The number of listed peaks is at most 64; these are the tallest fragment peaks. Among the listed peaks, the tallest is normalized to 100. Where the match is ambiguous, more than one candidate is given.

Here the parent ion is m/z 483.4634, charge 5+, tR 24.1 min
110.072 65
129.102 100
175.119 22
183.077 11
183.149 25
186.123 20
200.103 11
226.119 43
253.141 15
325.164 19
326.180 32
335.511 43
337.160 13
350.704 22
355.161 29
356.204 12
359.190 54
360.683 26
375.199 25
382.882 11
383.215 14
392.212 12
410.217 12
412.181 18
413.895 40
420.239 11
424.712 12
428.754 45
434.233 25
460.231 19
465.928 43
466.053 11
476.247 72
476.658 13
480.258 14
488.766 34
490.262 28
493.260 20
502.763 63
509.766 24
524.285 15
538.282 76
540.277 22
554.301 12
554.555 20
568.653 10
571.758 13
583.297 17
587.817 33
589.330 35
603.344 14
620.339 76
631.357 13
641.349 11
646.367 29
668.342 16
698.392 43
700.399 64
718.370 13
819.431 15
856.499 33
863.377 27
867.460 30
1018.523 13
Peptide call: RAQHVFQHAVPQEGKPITNQK 90%
Modifications: none | Molecular formula: C106H169N35O30 | Theoretical neutral mass: 2412.2775 Da | Bonds covered: 9 of 20 | Protein match: Bleomycin hydrolase (BLMH, Q13867) | Protein positions: 48-68 | Precursor neutral mass: 2412.281 Da | Order not shown by the fragments: R1-Q3, V5-Q7, P11-K15, T18-K21
Matched peaks: 110.07 H immonium, 129.10 y1-H2O, 335.51 b8+++, 337.16 internal AQH, 350.70 y6++, 355.16 internal PQE, 356.20 b3, 359.19 b9+++, 392.21 b10+++, 412.18 internal PQEG, 413.90 y11+++, 434.23 b7++, 490.26 y4, 493.26 b4, 502.76 b8++, 538.28 b9++, 540.28 internal PQEGK, 587.82 b10++, 603.34 y5, 620.34 y11++, 700.40 y6, 867.46 b7

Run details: Sample species: Homo sapiens. Method used for fragmentation: HCD.